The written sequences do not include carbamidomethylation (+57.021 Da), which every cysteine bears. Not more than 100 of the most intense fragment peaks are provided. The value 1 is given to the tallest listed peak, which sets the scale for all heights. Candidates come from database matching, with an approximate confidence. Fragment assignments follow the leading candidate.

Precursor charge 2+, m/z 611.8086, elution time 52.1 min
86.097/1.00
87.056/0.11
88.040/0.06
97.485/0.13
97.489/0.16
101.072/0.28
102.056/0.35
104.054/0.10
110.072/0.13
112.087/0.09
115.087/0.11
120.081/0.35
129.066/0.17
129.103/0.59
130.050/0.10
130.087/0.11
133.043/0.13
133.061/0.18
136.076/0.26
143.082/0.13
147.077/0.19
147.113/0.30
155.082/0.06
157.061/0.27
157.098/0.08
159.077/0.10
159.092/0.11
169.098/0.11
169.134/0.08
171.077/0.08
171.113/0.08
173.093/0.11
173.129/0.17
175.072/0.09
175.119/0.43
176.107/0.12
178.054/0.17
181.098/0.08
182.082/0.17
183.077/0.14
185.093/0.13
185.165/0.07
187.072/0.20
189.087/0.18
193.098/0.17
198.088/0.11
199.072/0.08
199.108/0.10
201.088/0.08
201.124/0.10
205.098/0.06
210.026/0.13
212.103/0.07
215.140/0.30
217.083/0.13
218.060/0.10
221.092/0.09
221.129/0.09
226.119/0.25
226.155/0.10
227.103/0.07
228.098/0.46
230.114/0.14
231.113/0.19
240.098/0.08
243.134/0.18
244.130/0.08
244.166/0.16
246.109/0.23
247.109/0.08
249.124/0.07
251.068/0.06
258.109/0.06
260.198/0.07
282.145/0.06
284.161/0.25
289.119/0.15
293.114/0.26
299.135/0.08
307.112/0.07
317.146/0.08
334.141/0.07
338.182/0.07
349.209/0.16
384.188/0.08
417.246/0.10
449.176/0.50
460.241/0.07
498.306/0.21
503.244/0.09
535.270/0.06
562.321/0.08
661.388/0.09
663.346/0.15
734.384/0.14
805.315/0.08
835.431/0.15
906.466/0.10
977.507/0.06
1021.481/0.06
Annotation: 147.113 -> y1 +K; 349.209 -> y3 +TT; 663.346 -> y5 +WQ; 734.384 -> y6 +A; 835.431 -> y7 +T; 906.466 -> y8 +A; 977.507 -> y9 +A; 175.072 -> b2 +SS; 246.109 -> b3 +A; 317.146 -> b4 +A; 129.103 -> y1-H2O; 130.087 -> y1-NH3; 460.241 -> y4-NH3; 157.061 -> b2-H2O; 228.098 -> b3-H2O; 299.135 -> b4-H2O; 147.077 -> a2; 101.072 -> imm Q; 159.092 -> imm W
Shortlist: {"SSAAATAWQTTK": 0.99}
Mods: none | Chemical formula: C52H83N15O19 | Precursor error: +3.0 ppm | Intensity explained: 24% | Neutral mass: 1221.603 Da | Residues whose order the peaks leave open: W8-Q9

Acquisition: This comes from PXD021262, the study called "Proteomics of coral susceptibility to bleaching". Experimental condition: organism: Montipora capitata; material: coral tissue and skeletal matrix. Digestion protease: trypsin. Instrument and fragmentation method: Q Exactive, HCD.